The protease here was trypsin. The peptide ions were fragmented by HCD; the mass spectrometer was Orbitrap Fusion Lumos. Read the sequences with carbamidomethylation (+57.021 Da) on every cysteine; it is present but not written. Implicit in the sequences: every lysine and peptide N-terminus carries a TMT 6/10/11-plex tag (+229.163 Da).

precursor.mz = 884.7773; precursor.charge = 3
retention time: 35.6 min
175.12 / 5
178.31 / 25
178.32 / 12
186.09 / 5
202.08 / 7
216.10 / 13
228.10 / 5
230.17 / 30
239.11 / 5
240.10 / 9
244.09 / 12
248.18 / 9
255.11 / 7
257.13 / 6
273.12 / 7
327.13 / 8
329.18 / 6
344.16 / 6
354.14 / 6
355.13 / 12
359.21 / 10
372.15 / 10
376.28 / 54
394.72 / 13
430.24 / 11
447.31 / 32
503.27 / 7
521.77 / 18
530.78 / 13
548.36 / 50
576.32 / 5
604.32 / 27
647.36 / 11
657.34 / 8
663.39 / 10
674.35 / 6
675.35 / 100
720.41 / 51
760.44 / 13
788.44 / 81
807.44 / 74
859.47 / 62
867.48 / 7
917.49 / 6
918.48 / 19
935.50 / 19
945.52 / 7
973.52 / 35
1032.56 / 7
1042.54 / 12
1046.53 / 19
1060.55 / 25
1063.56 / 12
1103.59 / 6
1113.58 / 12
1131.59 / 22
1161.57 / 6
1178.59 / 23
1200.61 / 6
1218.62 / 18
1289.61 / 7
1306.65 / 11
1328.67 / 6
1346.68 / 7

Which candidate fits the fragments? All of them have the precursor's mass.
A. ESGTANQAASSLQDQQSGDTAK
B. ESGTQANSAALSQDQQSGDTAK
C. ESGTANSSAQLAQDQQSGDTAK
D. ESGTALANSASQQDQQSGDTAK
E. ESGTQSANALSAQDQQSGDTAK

(D)
Matched b and y fragment ions: 15 for A, 14 for B, 15 for C, 21 for D and 14 for E.

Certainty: high
Matched peaks: 376.28 y(1) +K; 447.31 y(2) +A; 548.36 y(3) +T; 663.39 y(4) +D; 720.41 y(5) +G; 807.44 y(6) +S; 935.50 y(7) +Q; 1063.56 y(8) +Q; 1178.59 y(9) +D; 1306.65 y(10) +Q; 359.21 b(1) +E; 503.27 b(3) +SG; 604.32 b(4) +T; 675.35 b(5) +A; 788.44 b(6) +L; 859.47 b(7) +A; 973.52 b(8) +N; 1060.55 b(9) +S; 1131.59 b(10) +A; 1218.62 b(11) +S; 1346.68 b(12) +Q; 917.49 y(7)-H2O; 918.48 y(7)-NH3; 1046.53 y(8)-NH3; 1161.57 y(9)-NH3; 1289.61 y(10)-NH3; 657.34 b(5)-H2O; 1042.54 b(9)-H2O; 1113.58 b(10)-H2O; 1200.61 b(11)-H2O; 1328.67 b(12)-H2O; 576.32 a(4); 647.36 a(5); 760.44 a(6); 945.52 a(8); 1032.56 a(9); 1103.59 a(10); 186.09 internal AN; 202.08 internal NS; 216.10 internal SQ; 244.09 internal QD; 255.11 internal ANS-H2O; 257.13 internal QQ; 273.12 internal ANS; 344.16 internal SQQ; 372.15 internal QQD; 230.17 whole tag